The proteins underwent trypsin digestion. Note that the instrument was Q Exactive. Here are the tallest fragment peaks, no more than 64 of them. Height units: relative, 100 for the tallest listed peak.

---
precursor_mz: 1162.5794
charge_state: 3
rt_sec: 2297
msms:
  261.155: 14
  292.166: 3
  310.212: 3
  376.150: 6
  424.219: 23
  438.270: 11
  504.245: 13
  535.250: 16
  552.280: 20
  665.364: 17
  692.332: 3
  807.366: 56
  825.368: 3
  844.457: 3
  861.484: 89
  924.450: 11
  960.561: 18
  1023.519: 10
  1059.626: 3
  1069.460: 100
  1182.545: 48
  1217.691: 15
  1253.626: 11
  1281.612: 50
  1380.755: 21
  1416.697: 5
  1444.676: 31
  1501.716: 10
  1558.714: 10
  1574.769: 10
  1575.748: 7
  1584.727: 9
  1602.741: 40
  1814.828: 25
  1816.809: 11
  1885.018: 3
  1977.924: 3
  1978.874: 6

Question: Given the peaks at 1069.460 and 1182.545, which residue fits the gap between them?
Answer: Subtraction gives 113.085, which matches the residue mass of leucine or isoleucine (L/I) (113.084).

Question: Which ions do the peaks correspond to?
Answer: 261.155 [y2 +NK] | 424.219 [y3 +Y] | 552.280 [y4 +Q] | 665.364 [y5 +I] | 861.484 [y7 +PV] | 960.561 [y8 +V] | 1059.626 [y9 +V] | 1217.691 [y11 +SA] | 1380.755 [y12 +Y] | 692.332 [b6] | 807.366 [b7 +D] | 1069.460 [b9 +FD] | 1182.545 [b10 +I] | 1281.612 [b11 +V] | 1444.676 [b12 +Y] | 1602.741 [b14 +GT] | 1814.828 [b16 +PD] | 535.250 [y4-17] | 844.457 [y7-17] | 1584.727 [b14-18] | 1253.626 [a11] | 292.166 [int. YK] | 310.212 [int. PVI] | 376.150 [int. PDY] | 438.270 [int. PVIQ] | 504.245 [int. PDYK]

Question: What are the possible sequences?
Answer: GREYSVDFDIVYGTPDYKYSAVVPVIQYNK (99%)

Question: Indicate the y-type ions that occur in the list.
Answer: y2, y3, y4, y5, y7, y8, y9, y11 and y12.

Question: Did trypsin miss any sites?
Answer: 2, C-terminal to R2 and K18.

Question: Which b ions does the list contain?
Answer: b6, b7, b9, b10, b11, b12, b14 and b16.

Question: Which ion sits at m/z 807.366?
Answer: m/z 807.366 is assigned as b7, that is, the first 7 residues (GREYSVD), charge 1+.